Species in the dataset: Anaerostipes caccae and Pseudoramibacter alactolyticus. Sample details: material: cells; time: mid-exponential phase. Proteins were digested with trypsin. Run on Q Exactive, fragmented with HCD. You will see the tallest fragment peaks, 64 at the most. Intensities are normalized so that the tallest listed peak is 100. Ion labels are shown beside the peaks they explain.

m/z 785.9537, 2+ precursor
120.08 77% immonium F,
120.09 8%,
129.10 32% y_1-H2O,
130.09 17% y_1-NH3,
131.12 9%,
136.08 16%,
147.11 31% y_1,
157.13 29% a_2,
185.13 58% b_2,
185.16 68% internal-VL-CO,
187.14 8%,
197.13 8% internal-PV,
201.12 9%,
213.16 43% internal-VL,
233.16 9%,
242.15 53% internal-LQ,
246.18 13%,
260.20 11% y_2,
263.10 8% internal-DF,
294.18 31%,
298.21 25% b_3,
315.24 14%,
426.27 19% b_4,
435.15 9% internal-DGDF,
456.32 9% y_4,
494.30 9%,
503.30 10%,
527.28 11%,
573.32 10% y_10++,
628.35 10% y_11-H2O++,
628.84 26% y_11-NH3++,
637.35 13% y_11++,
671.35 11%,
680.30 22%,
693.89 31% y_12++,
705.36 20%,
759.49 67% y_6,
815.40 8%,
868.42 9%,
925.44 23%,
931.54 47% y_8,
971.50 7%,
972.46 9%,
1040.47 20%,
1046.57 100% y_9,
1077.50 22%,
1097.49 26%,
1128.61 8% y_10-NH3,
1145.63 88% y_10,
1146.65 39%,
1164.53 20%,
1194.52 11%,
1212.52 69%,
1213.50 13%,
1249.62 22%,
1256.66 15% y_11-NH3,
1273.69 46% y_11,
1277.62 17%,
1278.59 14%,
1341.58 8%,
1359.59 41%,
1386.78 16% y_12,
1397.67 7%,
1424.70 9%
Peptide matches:
* ALLQVDGDFRPVLK (prob. 99%)
Modifications: none
Monoisotopic mass: 1569.8879 Da
Error: +3.2 ppm
Cleavages seen: 9 of 13
Protein match: Small ribosomal subunit protein uS9 (rpsI, B0MGX6)
Organism: Anaerostipes caccae